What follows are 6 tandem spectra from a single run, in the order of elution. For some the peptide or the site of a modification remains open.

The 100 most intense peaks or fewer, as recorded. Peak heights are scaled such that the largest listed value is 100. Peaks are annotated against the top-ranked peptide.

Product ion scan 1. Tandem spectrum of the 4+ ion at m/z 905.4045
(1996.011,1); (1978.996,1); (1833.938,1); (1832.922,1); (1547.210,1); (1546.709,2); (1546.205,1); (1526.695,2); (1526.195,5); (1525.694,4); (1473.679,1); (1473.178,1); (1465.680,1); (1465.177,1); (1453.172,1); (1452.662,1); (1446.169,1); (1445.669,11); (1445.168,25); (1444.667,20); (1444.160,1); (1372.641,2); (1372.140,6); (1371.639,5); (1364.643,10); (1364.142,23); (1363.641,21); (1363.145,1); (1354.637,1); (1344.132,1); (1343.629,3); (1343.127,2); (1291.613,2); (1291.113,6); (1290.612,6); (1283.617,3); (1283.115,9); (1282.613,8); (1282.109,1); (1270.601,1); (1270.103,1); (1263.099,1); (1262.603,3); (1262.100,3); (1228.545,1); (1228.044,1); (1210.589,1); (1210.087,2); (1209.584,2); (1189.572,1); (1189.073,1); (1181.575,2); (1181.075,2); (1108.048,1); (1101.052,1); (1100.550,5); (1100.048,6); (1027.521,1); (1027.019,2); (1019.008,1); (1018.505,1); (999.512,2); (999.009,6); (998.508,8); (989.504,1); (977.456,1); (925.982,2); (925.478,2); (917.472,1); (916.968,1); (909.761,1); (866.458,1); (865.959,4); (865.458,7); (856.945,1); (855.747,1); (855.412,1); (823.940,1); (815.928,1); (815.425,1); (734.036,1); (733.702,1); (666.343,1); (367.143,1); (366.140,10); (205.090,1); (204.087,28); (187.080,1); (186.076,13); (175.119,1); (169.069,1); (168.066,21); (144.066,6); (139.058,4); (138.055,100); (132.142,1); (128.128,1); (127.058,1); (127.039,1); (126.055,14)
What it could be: not identified

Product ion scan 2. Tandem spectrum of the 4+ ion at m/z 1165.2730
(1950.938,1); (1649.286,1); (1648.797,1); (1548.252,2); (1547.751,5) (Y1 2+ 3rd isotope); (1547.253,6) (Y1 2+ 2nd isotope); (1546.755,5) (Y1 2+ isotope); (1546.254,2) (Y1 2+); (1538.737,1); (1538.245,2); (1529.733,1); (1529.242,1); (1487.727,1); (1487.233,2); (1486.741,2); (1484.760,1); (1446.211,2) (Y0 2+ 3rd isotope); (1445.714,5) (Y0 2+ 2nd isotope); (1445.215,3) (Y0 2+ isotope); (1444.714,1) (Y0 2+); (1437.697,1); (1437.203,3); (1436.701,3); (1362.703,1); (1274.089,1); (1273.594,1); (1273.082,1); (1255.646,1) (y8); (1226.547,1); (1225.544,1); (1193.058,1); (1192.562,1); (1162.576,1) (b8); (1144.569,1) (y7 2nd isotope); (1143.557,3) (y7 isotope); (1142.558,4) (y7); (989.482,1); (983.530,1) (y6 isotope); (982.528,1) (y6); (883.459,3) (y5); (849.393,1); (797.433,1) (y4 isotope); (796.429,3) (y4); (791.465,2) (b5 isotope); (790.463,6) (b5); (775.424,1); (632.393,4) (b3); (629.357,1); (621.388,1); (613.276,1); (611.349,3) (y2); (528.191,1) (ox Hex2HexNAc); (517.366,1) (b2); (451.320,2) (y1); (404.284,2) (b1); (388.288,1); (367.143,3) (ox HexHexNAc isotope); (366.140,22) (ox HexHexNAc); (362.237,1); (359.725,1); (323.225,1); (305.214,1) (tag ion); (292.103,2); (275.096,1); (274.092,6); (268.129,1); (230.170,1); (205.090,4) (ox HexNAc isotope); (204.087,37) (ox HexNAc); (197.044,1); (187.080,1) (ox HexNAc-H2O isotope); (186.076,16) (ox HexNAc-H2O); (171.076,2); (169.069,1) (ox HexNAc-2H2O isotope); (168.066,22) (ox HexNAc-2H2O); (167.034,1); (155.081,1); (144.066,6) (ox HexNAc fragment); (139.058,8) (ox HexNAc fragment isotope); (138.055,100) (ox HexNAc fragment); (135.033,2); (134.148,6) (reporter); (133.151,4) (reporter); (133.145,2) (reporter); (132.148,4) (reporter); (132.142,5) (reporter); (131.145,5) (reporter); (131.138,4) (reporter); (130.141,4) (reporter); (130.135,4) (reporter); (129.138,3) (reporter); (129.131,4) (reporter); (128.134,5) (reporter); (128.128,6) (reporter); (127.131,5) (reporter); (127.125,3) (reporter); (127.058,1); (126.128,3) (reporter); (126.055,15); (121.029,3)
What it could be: {"(+304.21)-VIDGTPC(+57.02)DQNGTAIC(+57.02)VSGQC(+57.02)K(+304.21) plus an N-glycan near 1769 Da; its composition is open, taking the precursor as the M+1 isotope peak": "90%"}

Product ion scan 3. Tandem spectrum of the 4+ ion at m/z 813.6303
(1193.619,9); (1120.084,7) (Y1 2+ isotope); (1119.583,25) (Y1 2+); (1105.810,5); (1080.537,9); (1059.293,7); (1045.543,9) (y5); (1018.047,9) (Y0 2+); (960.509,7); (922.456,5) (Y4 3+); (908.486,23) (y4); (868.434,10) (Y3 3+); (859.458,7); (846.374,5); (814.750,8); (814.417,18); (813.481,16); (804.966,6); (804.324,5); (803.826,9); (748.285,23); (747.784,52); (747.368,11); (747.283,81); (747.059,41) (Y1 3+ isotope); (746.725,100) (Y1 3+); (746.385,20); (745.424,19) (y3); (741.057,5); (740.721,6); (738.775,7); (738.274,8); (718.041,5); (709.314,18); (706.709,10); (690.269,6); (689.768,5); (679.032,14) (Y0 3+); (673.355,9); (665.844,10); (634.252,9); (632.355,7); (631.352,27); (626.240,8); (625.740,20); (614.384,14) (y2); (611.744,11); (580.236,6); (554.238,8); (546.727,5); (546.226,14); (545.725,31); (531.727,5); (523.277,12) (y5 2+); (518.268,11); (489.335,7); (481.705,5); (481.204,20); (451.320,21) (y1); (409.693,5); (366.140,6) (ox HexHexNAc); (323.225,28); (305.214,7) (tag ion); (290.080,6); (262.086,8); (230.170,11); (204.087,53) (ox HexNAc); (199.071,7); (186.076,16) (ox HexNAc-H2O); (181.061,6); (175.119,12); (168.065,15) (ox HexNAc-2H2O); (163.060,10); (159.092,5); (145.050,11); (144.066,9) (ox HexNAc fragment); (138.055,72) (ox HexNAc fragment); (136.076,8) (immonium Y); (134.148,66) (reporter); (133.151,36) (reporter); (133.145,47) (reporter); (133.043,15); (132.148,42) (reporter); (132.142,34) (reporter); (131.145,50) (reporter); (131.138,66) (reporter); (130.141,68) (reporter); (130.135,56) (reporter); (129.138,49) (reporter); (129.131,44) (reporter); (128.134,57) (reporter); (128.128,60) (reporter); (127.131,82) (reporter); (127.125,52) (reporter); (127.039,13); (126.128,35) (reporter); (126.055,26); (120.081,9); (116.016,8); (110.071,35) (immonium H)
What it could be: {"(+304.21)-DLN(+1216.42)ETIHYMYK(+304.21)": "90%"}
Calculated mass: 3250.4970 Da
Explained intensity: 64%

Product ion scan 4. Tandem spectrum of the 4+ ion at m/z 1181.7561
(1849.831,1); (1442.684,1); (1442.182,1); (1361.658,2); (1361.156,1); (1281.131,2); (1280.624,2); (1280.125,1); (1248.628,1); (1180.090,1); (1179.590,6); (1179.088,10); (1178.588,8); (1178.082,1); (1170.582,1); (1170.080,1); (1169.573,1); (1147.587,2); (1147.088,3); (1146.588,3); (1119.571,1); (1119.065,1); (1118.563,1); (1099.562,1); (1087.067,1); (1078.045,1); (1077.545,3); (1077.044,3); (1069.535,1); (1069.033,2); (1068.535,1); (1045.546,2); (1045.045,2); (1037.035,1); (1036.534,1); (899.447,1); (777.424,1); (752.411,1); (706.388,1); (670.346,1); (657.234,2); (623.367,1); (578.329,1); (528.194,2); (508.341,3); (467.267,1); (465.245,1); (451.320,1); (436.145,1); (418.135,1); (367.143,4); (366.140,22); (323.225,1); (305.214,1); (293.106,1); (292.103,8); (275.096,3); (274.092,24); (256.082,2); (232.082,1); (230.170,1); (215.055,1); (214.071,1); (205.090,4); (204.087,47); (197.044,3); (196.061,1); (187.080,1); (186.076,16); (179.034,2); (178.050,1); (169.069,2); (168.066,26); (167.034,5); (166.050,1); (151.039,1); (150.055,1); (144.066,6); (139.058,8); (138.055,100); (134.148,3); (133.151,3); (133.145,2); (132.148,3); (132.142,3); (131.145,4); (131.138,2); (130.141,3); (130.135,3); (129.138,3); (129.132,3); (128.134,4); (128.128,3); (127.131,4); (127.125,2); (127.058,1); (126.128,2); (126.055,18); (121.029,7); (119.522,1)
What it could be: unidentified

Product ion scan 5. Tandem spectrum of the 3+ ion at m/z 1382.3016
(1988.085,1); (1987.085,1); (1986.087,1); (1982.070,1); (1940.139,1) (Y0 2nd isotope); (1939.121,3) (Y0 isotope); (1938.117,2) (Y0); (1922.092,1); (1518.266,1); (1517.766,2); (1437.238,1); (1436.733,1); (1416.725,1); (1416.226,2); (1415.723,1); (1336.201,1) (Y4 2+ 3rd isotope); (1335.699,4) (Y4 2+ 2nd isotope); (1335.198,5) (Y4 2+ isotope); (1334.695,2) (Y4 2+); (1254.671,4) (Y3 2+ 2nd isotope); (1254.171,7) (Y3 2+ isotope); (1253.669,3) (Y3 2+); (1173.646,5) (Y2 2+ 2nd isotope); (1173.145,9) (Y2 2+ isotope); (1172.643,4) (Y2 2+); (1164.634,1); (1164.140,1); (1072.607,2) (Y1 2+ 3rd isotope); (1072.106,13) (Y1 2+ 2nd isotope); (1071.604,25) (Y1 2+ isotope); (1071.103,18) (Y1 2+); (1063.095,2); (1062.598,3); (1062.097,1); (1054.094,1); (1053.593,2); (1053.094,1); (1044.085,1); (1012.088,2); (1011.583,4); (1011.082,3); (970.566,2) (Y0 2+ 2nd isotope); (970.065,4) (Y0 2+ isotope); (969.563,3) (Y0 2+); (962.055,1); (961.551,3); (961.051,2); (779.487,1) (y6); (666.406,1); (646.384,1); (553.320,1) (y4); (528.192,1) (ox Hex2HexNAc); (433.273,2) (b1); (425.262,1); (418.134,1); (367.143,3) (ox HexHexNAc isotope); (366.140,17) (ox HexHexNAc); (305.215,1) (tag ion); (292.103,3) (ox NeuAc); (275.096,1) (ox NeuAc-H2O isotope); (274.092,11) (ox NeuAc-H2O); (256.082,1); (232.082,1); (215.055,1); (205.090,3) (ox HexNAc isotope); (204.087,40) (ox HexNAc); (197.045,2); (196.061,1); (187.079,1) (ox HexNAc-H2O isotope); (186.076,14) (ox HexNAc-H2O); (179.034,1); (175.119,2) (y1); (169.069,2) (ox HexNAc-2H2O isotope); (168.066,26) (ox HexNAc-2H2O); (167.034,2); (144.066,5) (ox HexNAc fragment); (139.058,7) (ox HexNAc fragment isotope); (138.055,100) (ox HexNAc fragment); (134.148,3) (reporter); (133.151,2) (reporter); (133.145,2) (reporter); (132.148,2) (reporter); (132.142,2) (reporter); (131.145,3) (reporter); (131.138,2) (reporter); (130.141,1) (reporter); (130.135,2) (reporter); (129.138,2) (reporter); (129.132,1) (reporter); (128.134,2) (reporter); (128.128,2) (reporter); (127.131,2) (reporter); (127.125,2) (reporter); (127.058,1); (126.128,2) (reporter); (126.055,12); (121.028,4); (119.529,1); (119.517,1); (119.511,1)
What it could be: {"(+304.21)-QGGVN(+2204.77)ATQVLIQHLR isolated at M+2": "90%"}
Calculated mass: 4141.8856 Da
Explained intensity: 84%

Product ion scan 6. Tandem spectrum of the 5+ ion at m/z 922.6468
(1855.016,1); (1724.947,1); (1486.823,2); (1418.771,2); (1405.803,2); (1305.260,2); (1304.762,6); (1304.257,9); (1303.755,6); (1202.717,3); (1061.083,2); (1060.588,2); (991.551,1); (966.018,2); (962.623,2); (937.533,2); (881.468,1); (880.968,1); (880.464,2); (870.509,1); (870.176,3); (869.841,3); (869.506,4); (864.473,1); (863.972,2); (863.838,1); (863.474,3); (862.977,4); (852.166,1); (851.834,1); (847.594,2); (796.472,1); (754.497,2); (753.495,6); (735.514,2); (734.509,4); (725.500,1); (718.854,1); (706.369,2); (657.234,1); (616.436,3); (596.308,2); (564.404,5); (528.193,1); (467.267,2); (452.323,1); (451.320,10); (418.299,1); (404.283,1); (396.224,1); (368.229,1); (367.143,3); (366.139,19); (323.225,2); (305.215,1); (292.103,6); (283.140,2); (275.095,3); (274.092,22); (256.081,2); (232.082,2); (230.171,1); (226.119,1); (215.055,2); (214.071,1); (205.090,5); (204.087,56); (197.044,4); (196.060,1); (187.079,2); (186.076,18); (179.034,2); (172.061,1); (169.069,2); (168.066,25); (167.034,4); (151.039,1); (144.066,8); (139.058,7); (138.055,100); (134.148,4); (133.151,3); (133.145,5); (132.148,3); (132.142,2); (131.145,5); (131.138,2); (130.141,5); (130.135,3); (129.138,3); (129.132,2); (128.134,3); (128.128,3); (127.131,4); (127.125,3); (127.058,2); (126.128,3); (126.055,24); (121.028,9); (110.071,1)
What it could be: no peptide assigned

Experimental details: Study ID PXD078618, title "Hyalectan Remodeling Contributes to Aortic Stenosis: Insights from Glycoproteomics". The material is from Homo sapiens. Recorded for this sample: material: aortic valve leaflet; extract: guanidine HCl extract, glycopeptide enriched (HILIC-Z); multiplexed groups: control valve, noncalcified and calcified regions of diseased valve, pooled reference. The sample was digested using trypsin. Fragment spectra were generated by HCD and measured on Orbitrap Ascend.